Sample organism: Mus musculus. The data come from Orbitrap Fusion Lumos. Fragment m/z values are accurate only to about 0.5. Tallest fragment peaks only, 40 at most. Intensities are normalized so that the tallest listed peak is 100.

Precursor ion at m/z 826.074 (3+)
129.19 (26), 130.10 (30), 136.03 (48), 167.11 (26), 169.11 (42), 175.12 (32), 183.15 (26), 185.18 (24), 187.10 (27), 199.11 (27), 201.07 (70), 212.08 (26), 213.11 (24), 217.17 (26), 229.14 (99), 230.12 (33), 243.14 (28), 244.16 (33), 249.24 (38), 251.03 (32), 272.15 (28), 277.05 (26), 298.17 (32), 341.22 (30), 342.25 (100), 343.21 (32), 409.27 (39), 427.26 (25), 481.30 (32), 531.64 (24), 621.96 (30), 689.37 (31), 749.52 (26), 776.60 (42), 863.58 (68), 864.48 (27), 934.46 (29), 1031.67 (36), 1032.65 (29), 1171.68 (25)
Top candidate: unknown